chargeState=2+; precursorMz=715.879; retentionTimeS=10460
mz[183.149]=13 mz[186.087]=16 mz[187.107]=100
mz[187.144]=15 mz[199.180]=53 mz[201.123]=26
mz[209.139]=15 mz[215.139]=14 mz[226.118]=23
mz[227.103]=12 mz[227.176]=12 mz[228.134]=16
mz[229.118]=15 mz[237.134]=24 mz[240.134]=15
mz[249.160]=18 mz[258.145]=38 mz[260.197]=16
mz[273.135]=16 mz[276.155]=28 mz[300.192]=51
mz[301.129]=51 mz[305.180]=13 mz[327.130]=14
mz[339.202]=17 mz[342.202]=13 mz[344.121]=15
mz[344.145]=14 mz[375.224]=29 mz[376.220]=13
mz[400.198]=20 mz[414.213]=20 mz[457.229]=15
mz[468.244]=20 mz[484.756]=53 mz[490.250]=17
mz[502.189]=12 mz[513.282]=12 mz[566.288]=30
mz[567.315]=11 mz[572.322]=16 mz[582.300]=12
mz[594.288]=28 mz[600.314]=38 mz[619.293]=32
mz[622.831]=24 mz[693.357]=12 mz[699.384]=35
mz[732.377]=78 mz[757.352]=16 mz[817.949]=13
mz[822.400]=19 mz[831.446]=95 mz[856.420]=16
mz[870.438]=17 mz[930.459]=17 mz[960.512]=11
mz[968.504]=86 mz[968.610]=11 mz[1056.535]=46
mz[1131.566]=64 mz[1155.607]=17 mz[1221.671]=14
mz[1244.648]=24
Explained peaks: 276.155 [y2], 375.224 [y3], 490.250 [y4], 619.293 [y5], 732.377 [y6], 831.446 [y7], 968.504 [y8], 484.756 [y8++], 1131.566 [y9], 566.288 [y9++], 1244.648 [y10], 622.831 [y10++], 187.107 [b2], 300.192 [b3], 600.314 [b5], 699.384 [b6], 1056.535 [b9], 1155.607 [b10], 258.145 [y2-H2O], 582.300 [b5-H2O], 572.322 [a5], 201.123 [internal VE-CO], 209.139 [internal HV-CO], 229.118 [internal VE], 237.134 [internal HV], 273.135 [internal YH-CO], 301.129 [internal YH], 342.202 [internal VLE], 344.145 [internal EDV], 376.220 [internal VIY], 400.198 [internal YHV], 414.213 [internal IYH], 457.229 [internal VLED], 513.282 [internal VIYH]
Interpretation: SVIYHVLEDVEK
Confidence: firm, 99%
Mods: none | Calculated mass: 1429.7453 Da

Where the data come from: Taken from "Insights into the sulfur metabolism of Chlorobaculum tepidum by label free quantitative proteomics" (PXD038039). Organism: Chlorobaculum tepidum TLS. Label-free proteomics of the green sulfur bacterium Chlorobaculum tepidum at different metabolic states: sulfur production (10 h), start (20 h) and end (40 h) of sulfur consumption after incubation. Whole cell lysates and purified extracellular sulfur globules were analysed. Recorded for this sample: material: whole cell lysate; time: 40 hours post incubation. Peptides were generated by digestion with trypsin. The method of fragmentation was HCD.